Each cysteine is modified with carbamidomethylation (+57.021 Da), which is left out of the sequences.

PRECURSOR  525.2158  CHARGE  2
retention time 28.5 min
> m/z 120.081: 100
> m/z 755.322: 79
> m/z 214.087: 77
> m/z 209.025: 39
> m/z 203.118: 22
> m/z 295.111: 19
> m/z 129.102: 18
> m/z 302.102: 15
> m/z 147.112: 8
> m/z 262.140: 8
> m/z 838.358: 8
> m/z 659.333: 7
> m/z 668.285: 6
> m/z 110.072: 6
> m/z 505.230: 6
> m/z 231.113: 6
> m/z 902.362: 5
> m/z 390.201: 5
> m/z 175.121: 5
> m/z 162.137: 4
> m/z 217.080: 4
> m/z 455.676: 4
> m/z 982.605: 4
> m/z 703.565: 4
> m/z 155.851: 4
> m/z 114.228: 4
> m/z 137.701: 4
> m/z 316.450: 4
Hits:
1. FM[Oxidation]SYDQDK (high)
Chemical formula: C45H64N10O17S | Theoretical neutral mass: 1048.4172 Da
Fragment ions: 120.08: imm F; 755.32: y6; 295.11: b2; 129.10: y1-H2O; 147.11: y1; 262.14: y2; 838.36: y7-CH4SO; 668.29: y5; 505.23: y4; 231.11: b2-CH4SO; 902.36: y7; 390.20: y3

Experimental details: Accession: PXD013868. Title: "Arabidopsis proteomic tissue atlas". The sample is from Arabidopsis thaliana. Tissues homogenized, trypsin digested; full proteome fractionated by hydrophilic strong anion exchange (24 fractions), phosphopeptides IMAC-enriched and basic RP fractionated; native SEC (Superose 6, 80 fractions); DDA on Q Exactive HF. The sample: strain: Columbia-0; genotype: wild type. The proteins underwent trypsin digestion. Fragmentation by HCD; spectra measured on Q Exactive HF.